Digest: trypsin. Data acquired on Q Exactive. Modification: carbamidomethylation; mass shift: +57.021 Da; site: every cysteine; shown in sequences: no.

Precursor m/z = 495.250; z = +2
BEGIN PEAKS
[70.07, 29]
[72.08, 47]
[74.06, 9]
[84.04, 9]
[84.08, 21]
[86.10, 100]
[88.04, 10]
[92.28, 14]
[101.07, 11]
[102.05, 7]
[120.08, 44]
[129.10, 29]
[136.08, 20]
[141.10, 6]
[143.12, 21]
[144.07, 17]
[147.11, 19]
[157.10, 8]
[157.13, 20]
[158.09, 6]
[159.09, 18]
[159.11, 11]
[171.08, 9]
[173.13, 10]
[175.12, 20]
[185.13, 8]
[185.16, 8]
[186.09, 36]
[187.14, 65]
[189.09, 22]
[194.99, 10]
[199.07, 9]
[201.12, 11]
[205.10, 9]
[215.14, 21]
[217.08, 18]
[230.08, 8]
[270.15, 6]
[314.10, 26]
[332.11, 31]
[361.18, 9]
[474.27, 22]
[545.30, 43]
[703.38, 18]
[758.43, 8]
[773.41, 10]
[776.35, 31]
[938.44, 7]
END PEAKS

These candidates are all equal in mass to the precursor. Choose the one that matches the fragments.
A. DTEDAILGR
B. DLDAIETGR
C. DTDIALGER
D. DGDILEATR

DTDIALGER, candidate C. Per candidate, the matched b and y ions number 3 for A, 1 for B, 7 for C and 1 for D.

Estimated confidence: 99%
Matched peaks:
- imm T, 74.06
- imm E-H2O, 84.04
- imm L/I, 86.10
- a1+, 88.04
- imm E, 102.05
- y1-NH3+, 158.09
- y1+, 175.12
- a2+, 189.09
- b2-H2O+, 199.07
- b2+, 217.08
- b3-H2O+, 314.10
- b3+, 332.11
- y3+, 361.18
- y4+, 474.27
- y5+, 545.30
- y7+, 773.41